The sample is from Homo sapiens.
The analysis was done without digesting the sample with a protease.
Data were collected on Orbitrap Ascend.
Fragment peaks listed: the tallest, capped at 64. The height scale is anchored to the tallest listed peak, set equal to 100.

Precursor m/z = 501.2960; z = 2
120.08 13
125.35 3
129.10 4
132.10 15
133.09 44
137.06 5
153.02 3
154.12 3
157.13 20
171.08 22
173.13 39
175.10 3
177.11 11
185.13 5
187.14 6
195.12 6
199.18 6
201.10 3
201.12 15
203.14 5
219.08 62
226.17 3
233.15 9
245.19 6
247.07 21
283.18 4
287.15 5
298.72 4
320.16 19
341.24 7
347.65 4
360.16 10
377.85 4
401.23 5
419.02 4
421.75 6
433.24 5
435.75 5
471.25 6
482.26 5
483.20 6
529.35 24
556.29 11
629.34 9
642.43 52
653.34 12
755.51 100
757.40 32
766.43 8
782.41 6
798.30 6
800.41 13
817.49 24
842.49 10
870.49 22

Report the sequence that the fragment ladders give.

The precursor, m/z 501.2960 with charge state 2+, has neutral mass 1000.577 Da.

Stepping through the y ions from the C-terminus, beginning from water plus a proton (19.018):
y1 132.10: +113.08 = L/I
y2 245.19: +113.09 = L/I
y4 529.35: +284.16 = a gap that fits Q + R (order open)
y5 642.43: +113.08 = L/I
y6 755.51: +113.08 = L/I
Beyond the last y ion, up to the whole peptide (MH+): 246.07 = a gap that fits D + M (order open)

Here is the b series, read from the N-terminus and starting from a proton (1.007):
b2 247.07: +246.06 = a gap that fits D + M (order open)
b3 360.16: +113.09 = L/I
b5 629.34: +269.18 = a gap that fits L/I + R (order open)
b6 757.40: +128.06 = Q
b7 870.49: +113.09 = L/I
What is left from the last b ion to MH+ less water: 113.08 = L/I

The complement of y 529.35 lies 156.10 from b 629.34: R

These singly charged ions give only part of the sequence: [246.06]LLRQLL. Mass does not tell L from I, so L stands for either.

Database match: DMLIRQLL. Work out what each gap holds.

Gap 246.06 -> DM (246.067)
Calculated mass 1000.574 Da; observed 1000.577 Da.

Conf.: almost certain
Peak labels:
y1	132.10
y2	245.19
y4	529.35
y5	642.43
y6	755.51
b2	247.07
b3	360.16
b5	629.34
b6	757.40
b7	870.49
b7(2+)	435.75
a2	219.08
a7	842.49
Probable co-eluting peptide: SLFPHAICL (2+, m/z 500.77): b2 201.12, y5 556.29, b6 653.34, b7 766.43, y7 800.41